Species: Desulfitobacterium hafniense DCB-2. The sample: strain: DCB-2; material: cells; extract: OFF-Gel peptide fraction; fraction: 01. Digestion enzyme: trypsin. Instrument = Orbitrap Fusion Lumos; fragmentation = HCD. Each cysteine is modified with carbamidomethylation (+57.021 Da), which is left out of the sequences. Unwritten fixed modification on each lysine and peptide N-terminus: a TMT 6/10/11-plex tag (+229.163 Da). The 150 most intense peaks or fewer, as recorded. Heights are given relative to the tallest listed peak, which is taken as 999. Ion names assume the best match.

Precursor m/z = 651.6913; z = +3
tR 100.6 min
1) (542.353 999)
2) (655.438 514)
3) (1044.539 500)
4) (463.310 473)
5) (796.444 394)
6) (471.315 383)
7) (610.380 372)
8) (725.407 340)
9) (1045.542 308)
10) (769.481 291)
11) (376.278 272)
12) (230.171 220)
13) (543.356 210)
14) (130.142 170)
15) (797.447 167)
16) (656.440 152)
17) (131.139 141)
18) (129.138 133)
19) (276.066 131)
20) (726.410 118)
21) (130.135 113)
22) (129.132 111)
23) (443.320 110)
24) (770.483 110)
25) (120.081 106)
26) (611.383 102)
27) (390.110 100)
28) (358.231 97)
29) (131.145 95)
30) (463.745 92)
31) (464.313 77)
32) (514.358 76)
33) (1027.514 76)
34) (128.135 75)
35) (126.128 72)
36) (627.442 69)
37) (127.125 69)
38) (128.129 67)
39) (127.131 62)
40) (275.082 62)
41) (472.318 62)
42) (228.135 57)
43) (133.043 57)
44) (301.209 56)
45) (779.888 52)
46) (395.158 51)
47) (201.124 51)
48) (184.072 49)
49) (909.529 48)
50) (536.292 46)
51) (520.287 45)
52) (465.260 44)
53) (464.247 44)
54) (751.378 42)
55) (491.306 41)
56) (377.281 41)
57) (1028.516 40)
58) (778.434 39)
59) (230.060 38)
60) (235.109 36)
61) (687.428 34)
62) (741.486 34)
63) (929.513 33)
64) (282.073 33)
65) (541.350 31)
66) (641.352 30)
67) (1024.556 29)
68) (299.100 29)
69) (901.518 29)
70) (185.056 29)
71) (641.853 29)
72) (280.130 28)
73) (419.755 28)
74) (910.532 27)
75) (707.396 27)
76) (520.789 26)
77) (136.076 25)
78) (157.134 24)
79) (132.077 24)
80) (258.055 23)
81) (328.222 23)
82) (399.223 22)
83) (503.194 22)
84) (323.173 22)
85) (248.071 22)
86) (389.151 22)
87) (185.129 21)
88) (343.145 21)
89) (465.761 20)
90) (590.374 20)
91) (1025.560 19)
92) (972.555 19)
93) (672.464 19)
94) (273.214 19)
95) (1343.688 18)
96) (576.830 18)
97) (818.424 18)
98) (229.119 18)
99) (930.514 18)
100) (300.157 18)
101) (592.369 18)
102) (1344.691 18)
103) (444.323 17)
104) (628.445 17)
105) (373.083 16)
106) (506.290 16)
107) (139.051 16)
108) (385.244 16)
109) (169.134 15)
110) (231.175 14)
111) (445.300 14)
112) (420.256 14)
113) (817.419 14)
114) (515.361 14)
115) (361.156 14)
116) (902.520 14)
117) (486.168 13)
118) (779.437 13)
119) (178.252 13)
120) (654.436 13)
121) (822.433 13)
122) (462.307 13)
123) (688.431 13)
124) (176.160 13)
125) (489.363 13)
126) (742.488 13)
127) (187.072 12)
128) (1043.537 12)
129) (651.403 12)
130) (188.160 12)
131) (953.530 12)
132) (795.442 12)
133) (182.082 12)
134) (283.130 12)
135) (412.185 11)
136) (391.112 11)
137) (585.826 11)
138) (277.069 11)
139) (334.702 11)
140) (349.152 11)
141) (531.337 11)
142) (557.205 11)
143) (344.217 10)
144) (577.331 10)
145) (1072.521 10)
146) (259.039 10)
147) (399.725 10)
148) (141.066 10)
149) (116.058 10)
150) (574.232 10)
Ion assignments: imm F at 120.081, reporter at 126.128, reporter at 127.125, reporter at 127.131, reporter at 128.129, reporter at 128.135, reporter at 129.132, reporter at 129.138, reporter at 130.135, reporter at 130.142, reporter at 131.139, reporter at 131.145, imm C(cam) at 133.043, LA-CO internal at 157.134, LA internal at 185.129, AD internal at 187.072, DI-CO internal at 201.124, LN internal at 228.135, DI internal at 229.119, intact tag at 230.171, intact tag isotope at 231.175, FS internal at 235.109, CD-CO internal at 248.071, a1 at 273.214, NC internal at 275.082, CD internal at 276.066, CD internal isotope at 277.069, DIA internal at 300.157, b1 at 301.209, b2 at 358.231, y1 at 376.278, y1 isotope at 377.281, CDI internal at 389.151, NCD internal at 390.110, NCD internal isotope at 391.112, a3 at 443.320, a3 isotope at 444.323, y2-H2O at 445.300, y2 at 463.310, y2 isotope at 464.313, b3 at 471.315, b3 isotope at 472.318, LNCD internal at 503.194, a4 at 514.358, a4 isotope at 515.361, b4 at 542.353, b4 isotope at 543.356, y3-H2O at 592.369, y3 at 610.380, y3 isotope at 611.383, a5 at 627.442, a5 isotope at 628.445, b5 at 655.438, b5 isotope at 656.440, y4-H2O at 707.396, y4 at 725.407, y4 isotope at 726.410, a6 at 741.486, a6 isotope at 742.488, b6 at 769.481, b6 isotope at 770.483, y5-H2O at 778.434, y5-H2O isotope at 779.437, y5 at 796.444, y5 isotope at 797.447, y13-NH3++ at 818.424, a7 at 901.518, a7 isotope at 902.520, y6 at 909.529, y6 isotope at 910.532, b7 at 929.513, b7 isotope at 930.514, y7 at 1024.556, y7 isotope at 1025.560, b8-NH3 at 1027.514, b8-NH3 isotope at 1028.516, b8 at 1044.539, b8 isotope at 1045.542, b11 at 1343.688, b11 isotope at 1344.691
Sequences that fit:
1. AGLALNCDIADFSK 99%
Modifications: only the fixed ones; Chemical formula: C80[13C]8H143N19[15N]2O26S; Explained intensity: 85%; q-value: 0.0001; Organism: Desulfitobacterium hafniense; Residues whose order the peaks leave open: none